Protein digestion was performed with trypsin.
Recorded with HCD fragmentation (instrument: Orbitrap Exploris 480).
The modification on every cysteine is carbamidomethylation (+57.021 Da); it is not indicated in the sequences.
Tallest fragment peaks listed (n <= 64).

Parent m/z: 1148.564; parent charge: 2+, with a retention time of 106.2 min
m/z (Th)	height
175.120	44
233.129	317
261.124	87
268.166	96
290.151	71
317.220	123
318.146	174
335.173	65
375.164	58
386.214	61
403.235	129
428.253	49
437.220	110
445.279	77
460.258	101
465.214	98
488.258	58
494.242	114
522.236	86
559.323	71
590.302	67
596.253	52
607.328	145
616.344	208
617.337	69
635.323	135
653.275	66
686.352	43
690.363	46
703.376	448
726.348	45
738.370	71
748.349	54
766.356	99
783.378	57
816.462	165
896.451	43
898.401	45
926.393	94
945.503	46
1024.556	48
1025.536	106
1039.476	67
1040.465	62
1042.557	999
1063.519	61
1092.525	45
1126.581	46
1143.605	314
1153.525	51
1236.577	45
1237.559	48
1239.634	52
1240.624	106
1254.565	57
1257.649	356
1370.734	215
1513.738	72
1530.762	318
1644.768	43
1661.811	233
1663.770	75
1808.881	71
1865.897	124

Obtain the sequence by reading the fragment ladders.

The precursor's neutral mass is 2295.113 Da, given m/z 1148.564 and charge 2+.

The y-ion series, read from the C-terminus, with a start of 19.018 (water plus a proton):
y 317.220: +298.202 = a gap, left open
y 445.279: +128.059 = Q
y 559.323: +114.044 = N
y 616.344: +57.021 = G
y 703.376: +87.032 = S
y 816.462: +113.086 = L/I
y 945.503: +129.041 = E
y 1042.557: +97.054 = P
y 1143.605: +101.048 = T
y 1257.649: +114.044 = N
y 1370.734: +113.085 = L/I
y 1530.762: +160.028 = C(+57.02)
y 1661.811: +131.049 = M
y 1808.881: +147.070 = F
y 1865.897: +57.016 = G
Whole peptide (MH+) minus the last y ion: 430.22 = a gap, left open

Beginning at a proton (1.007), read the b ions from the N-terminus:
b 268.166: +267.159 = a gap, left open
b 488.258: +220.092 = perhaps G + Y (order unknown)
b 635.323: +147.065 = F
b 766.356: +131.033 = M
b 926.393: +160.037 = C(+57.02)
b 1039.476: +113.083 = L/I
b 1153.525: +114.049 = N
b 1254.565: +101.040 = T

Joining the ladders at b 268.166 and y 1865.897: 163.07 = Y

So far the sequence reads (267.159 Da)YGFMCLNTPELSGNQ(298.202 Da), with masses in place of the unread parts. Each L may be isoleucine.

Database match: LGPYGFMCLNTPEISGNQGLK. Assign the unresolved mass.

267.159 Da is LGP, whose residues add up to 267.158.
298.202 Da is GLK, whose residues add up to 298.200.
The whole peptide comes to 2295.103 Da, against 2295.113 measured.

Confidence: high
Fragment annotation:
ion	m/z
y10+	1042.56
y7+	703.38
y12+	1257.65
y14+	1530.76
int PY-CO	233.13
y11+	1143.61
y15+	1661.81
y13+	1370.73
y6+	616.34
int GPY	318.15
y8+	816.46
a6+	607.33
b6+	635.32
y17+	1865.90
y3+	317.22
y12-NH3+	1240.62
y10-NH3+	1025.54
a5+	460.26
b7+	766.36
int PYGF	465.21
b3+	268.17
b8+	926.39
int PY	261.12
y4+	445.28
b15-NH3+	1663.77
y14-NH3+	1513.74
y5+	559.32
a7+	738.37
y16+	1808.88
b9+	1039.48
y19++	1063.52
b5+	488.26
b11+	1254.57
b7-H2O+	748.35
int PYGFM	596.25
y12-H2O+	1239.63
b10+	1153.53
y4-NH3+	428.25
y10-H2O+	1024.56
y11-NH3+	1126.58
y9+	945.50
a8+	898.40
y7-NH3+	686.35
y15-NH3+	1644.77